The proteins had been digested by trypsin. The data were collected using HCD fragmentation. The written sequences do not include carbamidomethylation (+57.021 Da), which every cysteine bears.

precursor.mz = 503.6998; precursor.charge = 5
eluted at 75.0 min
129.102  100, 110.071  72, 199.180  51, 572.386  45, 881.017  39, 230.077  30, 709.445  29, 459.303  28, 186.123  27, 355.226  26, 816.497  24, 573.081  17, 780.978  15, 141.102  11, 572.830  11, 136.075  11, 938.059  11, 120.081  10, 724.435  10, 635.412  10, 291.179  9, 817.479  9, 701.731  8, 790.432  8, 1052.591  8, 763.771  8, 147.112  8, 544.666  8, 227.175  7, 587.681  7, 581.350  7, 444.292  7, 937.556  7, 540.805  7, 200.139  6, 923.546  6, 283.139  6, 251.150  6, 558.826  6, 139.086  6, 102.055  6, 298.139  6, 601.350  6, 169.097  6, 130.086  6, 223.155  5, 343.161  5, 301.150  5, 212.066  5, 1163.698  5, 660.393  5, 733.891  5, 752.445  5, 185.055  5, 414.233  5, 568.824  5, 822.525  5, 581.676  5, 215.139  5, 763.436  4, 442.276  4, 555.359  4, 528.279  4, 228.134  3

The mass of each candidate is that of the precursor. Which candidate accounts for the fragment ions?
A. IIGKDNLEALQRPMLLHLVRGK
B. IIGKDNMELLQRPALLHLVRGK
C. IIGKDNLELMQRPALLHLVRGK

Best fit: A
Matching the b and y ions to the spectrum gives 18 for A, 11 for B and 15 for C.

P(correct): 99%
Peak identities: 102.055 = imm. E; 110.071 = imm. H; 129.102 = y1-H2O; 130.086 = y1-NH3; 147.112 = y1; 186.123 = y2-H2O; 199.180 = a2; 200.139 = NL-CO internal; 223.155 = LH-CO internal; 227.175 = b2; 228.134 = NL internal; 230.077 = DN internal; 251.150 = LH internal; 301.150 = GKD internal; 343.161 = DNL internal; 355.226 = y6 2+; 414.233 = IGKD internal; 442.276 = y4-NH3; 459.303 = y4; 544.666 = y14 3+; 555.359 = y5-NH3; 572.386 = y5; 587.681 = y15 3+; 701.731 = y18 3+; 709.445 = y6; 724.435 = y12 2+; 763.436 = y20 3+; 763.771 = y20 3+ 13C; 780.978 = y13 2+; 790.432 = b14 2+; 816.497 = y14 2+; 822.525 = y7; 881.017 = y15 2+; 937.556 = y16 2+; 938.059 = y16 2+ 13C; 1163.698 = y10